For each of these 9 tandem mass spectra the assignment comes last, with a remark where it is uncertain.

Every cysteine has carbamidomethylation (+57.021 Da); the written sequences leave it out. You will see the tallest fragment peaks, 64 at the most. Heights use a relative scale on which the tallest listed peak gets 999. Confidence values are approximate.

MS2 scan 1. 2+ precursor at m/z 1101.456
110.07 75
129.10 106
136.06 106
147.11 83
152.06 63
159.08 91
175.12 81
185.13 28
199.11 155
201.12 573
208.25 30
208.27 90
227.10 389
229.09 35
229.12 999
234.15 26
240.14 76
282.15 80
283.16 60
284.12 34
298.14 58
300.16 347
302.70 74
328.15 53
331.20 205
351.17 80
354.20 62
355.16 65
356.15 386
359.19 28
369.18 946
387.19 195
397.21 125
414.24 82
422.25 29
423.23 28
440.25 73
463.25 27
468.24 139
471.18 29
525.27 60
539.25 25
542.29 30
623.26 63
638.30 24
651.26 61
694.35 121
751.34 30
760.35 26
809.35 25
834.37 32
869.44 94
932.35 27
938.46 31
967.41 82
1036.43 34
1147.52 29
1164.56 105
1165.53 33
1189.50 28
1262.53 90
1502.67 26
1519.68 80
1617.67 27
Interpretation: no reliable match
Measured neutral mass: 2200.897 Da

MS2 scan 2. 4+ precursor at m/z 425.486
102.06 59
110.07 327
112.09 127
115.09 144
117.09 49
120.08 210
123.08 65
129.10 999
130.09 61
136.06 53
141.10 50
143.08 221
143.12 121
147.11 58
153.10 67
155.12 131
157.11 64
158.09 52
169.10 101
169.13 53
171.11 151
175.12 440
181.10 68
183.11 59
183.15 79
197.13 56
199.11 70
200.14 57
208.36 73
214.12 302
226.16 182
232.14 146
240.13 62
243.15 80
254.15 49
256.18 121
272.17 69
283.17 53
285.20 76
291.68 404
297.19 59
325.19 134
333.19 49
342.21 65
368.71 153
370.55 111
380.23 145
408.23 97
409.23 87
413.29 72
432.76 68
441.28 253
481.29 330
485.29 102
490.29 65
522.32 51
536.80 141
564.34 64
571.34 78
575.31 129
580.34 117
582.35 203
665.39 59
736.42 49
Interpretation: none found
Measured neutral mass: 1697.915 Da

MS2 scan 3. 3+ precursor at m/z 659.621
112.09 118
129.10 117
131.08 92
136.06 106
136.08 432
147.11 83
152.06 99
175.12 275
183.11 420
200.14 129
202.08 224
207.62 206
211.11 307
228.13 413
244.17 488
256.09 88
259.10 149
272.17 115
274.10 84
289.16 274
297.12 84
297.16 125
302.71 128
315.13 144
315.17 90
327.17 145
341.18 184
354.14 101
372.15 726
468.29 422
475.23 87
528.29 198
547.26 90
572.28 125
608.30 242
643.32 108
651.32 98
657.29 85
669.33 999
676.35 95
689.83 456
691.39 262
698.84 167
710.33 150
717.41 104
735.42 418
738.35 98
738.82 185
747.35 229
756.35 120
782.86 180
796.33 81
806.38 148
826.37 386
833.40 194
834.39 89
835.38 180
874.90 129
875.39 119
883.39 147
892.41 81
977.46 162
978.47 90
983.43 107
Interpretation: LNSADYGYTRS[Phospho]PPGEGGR [85%]; alternatively LNSADYGYT[Phospho]RSPPGEGGR [10%]
Too few site-determining ions to place the modification firmly.
Matched intensity: 48%
Measured neutral mass: 1975.841 Da
Labelled peaks (top candidate):
| m/z | ion |
|---|---|
| 175.12 | y1 |
| 289.16 | y3 |
| 475.23 | y5 |
| 572.28 | y6 |
| 669.33 | y7 |
| 547.26 | y10^2+ |
| 657.29 | y12^2+ |
| 738.82 | y13^2+ |
| 796.33 | y14^2+ |
| 875.39 | y16^2+ |
| 228.13 | b2 |
| 315.17 | b3 |
| 651.32 | y7-18 |
| 738.35 | y8-98 |
| 608.30 | y12-98^2+ |
| 689.83 | y13-98^2+ |
| 747.35 | y14-98^2+ |
| 782.86 | y15-98^2+ |
| 826.37 | y16-98^2+ |
| 883.39 | y17-98^2+ |
| 211.11 | b2-17 |
| 297.16 | b3-18 |
| 200.14 | a2 |
| 202.08 | internal-NS |
| 256.09 | internal-SAD-18 |
| 274.10 | internal-SAD |
| 112.09 | R-17 immonium |
| 136.08 | Y immonium |

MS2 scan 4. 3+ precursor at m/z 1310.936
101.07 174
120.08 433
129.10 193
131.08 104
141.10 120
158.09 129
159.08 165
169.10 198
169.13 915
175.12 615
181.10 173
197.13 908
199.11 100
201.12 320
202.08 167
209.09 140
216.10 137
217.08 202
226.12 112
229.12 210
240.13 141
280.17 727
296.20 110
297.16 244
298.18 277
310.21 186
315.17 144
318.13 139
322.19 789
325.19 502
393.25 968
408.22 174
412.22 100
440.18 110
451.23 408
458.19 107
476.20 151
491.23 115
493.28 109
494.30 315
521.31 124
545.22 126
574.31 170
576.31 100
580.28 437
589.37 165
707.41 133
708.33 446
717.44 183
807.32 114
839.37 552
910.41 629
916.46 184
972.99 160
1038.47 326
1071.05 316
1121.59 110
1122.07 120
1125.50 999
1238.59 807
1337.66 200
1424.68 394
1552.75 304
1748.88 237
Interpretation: no reliable match
Measured neutral mass: 3929.786 Da

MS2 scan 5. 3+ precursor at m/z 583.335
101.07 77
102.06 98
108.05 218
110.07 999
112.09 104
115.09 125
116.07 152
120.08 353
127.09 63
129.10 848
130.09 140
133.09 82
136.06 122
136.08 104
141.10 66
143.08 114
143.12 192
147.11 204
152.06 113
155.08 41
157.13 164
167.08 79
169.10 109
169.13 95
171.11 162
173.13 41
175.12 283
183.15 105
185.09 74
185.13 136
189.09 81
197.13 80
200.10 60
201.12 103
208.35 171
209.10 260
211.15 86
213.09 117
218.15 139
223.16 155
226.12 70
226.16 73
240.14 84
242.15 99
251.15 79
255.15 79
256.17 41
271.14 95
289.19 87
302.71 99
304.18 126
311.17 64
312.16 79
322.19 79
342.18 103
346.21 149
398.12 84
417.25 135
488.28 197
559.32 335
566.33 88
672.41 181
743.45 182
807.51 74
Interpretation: IKT[Phospho]GLGIAAVALAAAGAAK picked at isotope +1 [99%]
Matched intensity: 33%
Measured neutral mass: 1746.983 Da (M+1 peak)
Labelled peaks:
| m/z | ion |
|---|---|
| 147.11 | y1 |
| 218.15 | y2 |
| 289.19 | y3 |
| 346.21 | y4 |
| 417.25 | y5 |
| 488.28 | y6 |
| 559.32 | y7 |
| 672.41 | y8 |
| 743.45 | y9 |
| 129.10 | y1-18 |
| 130.09 | y1-17 |
| 201.12 | y2-17 |
| 807.51 | b9-98 |
| 200.10 | internal-AAG |
| 242.15 | internal-GIA |
| 256.17 | internal-IAA |
| 271.14 | internal-AAAG |

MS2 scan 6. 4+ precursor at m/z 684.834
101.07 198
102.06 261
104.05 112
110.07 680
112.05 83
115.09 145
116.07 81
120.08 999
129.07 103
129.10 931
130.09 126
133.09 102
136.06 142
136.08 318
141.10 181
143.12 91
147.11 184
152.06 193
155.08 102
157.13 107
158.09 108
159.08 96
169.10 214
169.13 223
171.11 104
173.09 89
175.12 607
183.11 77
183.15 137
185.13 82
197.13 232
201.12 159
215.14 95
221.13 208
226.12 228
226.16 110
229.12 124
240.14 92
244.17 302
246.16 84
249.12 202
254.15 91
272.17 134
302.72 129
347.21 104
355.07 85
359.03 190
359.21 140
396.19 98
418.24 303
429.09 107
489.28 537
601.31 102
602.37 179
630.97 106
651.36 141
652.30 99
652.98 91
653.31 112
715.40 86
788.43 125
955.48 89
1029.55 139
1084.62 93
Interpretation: no confident match
Measured neutral mass: 2735.307 Da

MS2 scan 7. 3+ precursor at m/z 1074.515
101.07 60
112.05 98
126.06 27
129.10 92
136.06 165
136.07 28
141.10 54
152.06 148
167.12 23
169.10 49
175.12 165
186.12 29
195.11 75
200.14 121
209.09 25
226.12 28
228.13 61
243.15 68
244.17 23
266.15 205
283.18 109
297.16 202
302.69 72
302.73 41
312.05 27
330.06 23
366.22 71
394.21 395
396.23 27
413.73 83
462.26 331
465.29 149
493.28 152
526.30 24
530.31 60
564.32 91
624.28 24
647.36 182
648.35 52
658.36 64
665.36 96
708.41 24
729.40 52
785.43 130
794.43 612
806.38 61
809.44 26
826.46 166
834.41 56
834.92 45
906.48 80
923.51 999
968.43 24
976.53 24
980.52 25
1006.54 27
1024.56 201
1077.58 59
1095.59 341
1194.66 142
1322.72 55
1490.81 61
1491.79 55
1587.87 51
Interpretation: unknown
Measured neutral mass: 3220.523 Da

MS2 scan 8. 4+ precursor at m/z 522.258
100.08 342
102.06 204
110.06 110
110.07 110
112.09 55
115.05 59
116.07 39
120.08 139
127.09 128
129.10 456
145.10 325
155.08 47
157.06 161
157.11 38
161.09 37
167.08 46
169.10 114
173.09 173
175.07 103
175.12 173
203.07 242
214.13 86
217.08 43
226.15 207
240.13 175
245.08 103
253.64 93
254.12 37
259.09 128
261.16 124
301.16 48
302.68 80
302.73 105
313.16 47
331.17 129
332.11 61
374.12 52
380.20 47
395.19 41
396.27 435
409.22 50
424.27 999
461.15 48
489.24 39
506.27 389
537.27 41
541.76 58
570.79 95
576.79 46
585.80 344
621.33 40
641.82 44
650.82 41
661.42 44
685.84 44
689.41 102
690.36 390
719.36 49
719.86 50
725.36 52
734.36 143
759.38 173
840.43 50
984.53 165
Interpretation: RGPLPPAEPTEQIRDSS[Phospho]R [70%]; alternatively RGPLPPAEPTEQIRDS[Phospho]SR [20%]; alternatively RGPLPPAEPT[Phospho]EQIRDSSR [5%]
Too few site-determining ions to place the modification firmly.
Measured neutral mass: 2085.003 Da
Labelled peaks (top candidate):
| m/z | ion |
|---|---|
| 175.12 | y1 |
| 214.13 | b2 |
| 424.27 | b4 |
| 261.16 | b5^2+ |
| 689.41 | b7 |
| 157.11 | y1-18 |
| 331.17 | y3-98 |
| 537.27 | y9-98^2+ |
| 585.80 | y10-98^2+ |
| 685.84 | y12-98^2+ |
| 734.36 | y13-98^2+ |
| 396.27 | a4 |
| 661.42 | a7 |
| 395.19 | internal-PPAE |
| 102.06 | E immonium |
| 112.09 | R-17 immonium |

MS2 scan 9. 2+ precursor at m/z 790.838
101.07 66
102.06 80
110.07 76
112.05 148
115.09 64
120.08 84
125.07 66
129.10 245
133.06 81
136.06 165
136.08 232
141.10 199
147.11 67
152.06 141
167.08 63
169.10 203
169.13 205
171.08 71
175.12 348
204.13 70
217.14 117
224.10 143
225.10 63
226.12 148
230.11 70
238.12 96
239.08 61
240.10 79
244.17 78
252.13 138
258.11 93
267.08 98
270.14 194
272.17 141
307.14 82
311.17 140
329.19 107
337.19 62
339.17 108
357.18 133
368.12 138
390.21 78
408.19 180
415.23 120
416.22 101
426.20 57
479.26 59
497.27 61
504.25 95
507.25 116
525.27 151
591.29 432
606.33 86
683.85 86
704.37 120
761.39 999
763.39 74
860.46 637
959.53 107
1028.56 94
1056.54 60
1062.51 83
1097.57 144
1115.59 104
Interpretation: S[Phospho]VTSS[Phospho]VVGLSNGSAR [85%]; alternatively S[Phospho]VTS[Phospho]SVVGLSNGSAR [5%]; alternatively SVT[Phospho]SS[Phospho]VVGLSNGSAR [5%]
Too few site-determining ions to place the modification firmly.
Matched intensity: 43%
Measured neutral mass: 1579.661 Da
Labelled peaks (top candidate):
| m/z | ion |
|---|---|
| 175.12 | y1 |
| 390.21 | y4 |
| 504.25 | y5 |
| 591.29 | y6 |
| 704.37 | y7 |
| 761.39 | y8 |
| 860.46 | y9 |
| 959.53 | y10 |
| 267.08 | b2 |
| 368.12 | b3 |
| 1028.56 | y11-98 |
| 1115.59 | y12-98 |
| 169.10 | b2-98 |
| 270.14 | b3-98 |
| 357.18 | b4-98 |
| 239.08 | a2 |

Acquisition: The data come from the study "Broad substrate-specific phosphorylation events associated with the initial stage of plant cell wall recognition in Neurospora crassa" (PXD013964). Sampled organism(s): Neurospora crassa. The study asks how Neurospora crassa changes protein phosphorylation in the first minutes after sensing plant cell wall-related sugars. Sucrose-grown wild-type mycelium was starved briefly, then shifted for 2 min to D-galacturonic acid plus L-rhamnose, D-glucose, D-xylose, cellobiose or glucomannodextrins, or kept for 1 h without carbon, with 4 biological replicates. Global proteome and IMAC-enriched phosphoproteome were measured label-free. Spectra from Q Exactive.